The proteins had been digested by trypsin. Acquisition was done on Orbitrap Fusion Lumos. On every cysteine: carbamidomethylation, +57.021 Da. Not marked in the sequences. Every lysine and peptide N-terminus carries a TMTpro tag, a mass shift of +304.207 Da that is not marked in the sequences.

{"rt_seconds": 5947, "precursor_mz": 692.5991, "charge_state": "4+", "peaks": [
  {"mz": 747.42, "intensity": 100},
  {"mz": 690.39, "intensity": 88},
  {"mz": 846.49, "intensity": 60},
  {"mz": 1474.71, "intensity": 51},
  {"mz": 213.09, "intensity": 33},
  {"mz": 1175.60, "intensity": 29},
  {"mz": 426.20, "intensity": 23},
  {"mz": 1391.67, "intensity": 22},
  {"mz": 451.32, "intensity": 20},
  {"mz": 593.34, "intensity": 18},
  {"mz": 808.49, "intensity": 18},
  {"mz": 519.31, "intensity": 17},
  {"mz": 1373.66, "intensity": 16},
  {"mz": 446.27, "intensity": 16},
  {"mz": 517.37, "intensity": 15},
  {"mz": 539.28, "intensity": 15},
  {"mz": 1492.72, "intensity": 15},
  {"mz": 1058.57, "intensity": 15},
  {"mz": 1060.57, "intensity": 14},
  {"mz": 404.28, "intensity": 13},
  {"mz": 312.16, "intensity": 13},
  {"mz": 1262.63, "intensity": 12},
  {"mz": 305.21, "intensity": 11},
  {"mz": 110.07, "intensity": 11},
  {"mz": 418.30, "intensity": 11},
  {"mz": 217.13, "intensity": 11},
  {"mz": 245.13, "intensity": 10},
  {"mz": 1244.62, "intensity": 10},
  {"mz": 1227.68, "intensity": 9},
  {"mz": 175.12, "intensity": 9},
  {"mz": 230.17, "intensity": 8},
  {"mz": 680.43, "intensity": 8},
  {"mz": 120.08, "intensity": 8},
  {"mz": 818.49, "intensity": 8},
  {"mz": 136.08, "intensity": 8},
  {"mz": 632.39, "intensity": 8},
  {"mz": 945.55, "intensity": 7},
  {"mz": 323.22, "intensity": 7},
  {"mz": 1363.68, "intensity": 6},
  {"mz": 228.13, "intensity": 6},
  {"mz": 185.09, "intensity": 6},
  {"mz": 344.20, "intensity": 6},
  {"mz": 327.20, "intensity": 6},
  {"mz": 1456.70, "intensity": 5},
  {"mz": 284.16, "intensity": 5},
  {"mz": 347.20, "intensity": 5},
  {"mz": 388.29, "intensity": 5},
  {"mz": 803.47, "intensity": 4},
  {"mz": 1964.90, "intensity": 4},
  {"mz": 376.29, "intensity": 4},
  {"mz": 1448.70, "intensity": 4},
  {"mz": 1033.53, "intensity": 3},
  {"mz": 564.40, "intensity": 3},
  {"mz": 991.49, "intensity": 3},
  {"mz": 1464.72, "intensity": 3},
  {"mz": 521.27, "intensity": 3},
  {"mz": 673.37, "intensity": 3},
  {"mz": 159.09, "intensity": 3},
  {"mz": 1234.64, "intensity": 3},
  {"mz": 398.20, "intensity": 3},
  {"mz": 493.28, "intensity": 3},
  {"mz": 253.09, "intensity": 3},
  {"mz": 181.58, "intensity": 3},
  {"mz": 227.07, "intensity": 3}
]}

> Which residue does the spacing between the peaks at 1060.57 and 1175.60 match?
Here the gap is 115.03, a match for aspartate (D) with its residue mass of 115.03.

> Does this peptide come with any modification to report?
No, nothing to report.

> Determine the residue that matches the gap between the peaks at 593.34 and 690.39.
Observed 97.05, residue mass 97.05, matched to proline (P).

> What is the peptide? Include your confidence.
LVYQHDDSETIEDDIPFVATR (prob. 99%)

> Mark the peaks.
H immonium = 110.07, F immonium = 120.08, Y immonium = 136.08, y(1) = 175.12, int PF-28 = 217.13, int PF = 245.13, int HD = 253.09, intact tag = 305.21, int PFV = 344.20, y(3) = 347.20, b(1) = 418.30, y(4) = 446.27, b(2) = 517.37, y(5) = 593.34, y(6)-17 = 673.37, b(3) = 680.43, y(6) = 690.39, y(7) = 803.47, b(4) = 808.49, b(5) = 945.55, y(9) = 1033.53, b(6) = 1060.57, b(7) = 1175.60, a(8) = 1234.64, b(8)-18 = 1244.62, b(8) = 1262.63, a(9) = 1363.68, b(9)-18 = 1373.66, b(9) = 1391.67, a(10) = 1464.72, b(10)-18 = 1474.71, b(10) = 1492.72, b(14) = 1964.90

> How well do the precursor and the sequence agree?
The calculated m/z is 692.5991, so the error is 0.0 ppm.